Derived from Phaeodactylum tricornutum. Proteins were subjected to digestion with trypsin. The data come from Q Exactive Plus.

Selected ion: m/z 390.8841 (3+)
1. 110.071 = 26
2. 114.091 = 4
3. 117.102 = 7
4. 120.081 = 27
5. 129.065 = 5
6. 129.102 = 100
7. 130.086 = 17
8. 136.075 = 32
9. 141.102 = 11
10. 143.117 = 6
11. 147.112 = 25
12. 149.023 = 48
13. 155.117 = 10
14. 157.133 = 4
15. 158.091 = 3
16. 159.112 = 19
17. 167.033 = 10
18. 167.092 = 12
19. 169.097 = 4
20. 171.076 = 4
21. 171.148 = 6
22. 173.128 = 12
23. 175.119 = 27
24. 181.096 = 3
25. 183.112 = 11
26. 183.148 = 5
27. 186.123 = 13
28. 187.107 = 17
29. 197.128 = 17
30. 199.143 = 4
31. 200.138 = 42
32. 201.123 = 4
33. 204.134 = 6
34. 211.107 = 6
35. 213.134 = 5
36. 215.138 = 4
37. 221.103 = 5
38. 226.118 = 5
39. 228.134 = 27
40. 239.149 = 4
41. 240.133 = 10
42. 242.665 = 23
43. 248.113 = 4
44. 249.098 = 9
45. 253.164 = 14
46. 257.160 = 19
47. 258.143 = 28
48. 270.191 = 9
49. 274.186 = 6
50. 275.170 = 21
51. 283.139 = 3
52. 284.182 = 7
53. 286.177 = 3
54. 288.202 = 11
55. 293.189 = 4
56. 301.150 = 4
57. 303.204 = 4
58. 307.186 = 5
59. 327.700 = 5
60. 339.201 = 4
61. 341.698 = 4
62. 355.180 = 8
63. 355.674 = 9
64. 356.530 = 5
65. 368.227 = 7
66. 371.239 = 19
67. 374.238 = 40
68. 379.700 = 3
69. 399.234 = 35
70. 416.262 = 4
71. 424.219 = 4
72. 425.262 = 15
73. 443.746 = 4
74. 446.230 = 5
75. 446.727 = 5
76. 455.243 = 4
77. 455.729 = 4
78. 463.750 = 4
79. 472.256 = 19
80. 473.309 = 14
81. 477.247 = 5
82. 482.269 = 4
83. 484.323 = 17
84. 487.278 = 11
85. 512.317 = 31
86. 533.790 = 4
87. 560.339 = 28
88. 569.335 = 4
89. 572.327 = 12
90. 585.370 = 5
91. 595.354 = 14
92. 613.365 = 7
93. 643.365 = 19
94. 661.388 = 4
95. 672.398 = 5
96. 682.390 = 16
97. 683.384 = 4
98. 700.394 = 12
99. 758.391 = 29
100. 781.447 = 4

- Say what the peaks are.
  Imm-H (110.071) | Imm-F (120.081) | y1-NH3 (158.091) | y1 (175.119) | a2 (200.138) | b2-NH3 (211.107) | y3(2+) (213.134) | b2 (228.134) | a3 (257.160) | y2 (288.202) | internal GKD (301.150) | y6(2+) (379.700) | y3 (425.262) | y7(2+) (443.746) | y8(2+) (472.256) | y4 (572.327) | y5 (643.365) | y6 (758.391)

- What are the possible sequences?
  * NIGKDAFHIR (0.99)
Probably mixed in: IRELTSVVQK/3 at m/z 391.57, with y1 (147.112) | b2 (270.191) | y2 (275.170) | y3 (374.238) | b3 (399.234) | y4 (473.309) | b4 (512.317) | y5 (560.339) | b5 (613.365) | y6 (661.388) | b6 (700.394)